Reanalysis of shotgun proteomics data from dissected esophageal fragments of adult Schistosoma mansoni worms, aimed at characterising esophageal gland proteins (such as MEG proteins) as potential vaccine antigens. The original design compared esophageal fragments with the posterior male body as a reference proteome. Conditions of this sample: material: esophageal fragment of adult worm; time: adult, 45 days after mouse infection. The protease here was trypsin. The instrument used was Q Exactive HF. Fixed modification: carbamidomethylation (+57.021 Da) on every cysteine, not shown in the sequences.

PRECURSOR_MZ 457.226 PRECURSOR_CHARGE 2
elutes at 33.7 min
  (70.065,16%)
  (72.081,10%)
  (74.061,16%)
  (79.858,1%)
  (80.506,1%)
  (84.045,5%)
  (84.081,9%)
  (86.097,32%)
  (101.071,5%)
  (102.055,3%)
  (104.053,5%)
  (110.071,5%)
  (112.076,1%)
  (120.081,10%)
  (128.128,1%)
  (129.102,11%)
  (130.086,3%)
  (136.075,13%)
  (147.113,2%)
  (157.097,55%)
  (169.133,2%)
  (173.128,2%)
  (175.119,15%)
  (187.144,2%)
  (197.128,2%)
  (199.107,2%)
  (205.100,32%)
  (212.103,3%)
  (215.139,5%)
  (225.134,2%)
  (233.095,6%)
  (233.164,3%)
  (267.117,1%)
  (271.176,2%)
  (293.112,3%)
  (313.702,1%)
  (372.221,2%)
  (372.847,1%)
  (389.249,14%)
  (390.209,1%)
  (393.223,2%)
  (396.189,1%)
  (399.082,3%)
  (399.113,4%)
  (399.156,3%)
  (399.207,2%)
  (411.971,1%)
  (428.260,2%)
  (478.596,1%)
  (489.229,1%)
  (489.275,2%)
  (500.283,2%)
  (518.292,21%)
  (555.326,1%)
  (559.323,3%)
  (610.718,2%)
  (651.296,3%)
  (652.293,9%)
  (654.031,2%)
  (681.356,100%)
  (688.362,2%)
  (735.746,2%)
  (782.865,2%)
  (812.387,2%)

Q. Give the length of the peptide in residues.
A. A total of 7 residues.

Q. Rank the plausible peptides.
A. TMYETLR
Confidence: 99%

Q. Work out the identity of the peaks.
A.
175.119  y1
389.249  y3
518.292  y4
681.356  y5
812.387  y6
233.095  b2
271.176  y2-17
372.221  y3-17
500.283  y4-18
74.061  a1
205.100  a2
187.144  int(TL-28)
197.128  int(TL-18)
215.139  int(TL)
293.112  int(YE)
84.045  immonium E-18
86.097  immonium L/I
102.055  immonium E
104.053  immonium M
136.075  immonium Y

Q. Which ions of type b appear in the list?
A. b2.

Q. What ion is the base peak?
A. At m/z 681.356: y5, corresponding to the last 5 residues (YETLR), charge 1+.

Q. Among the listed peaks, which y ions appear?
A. y1, y3, y4, y5 and y6.

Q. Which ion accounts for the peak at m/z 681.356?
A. What appears at m/z 681.356 is y5, namely the last 5 residues (YETLR), charge 1+.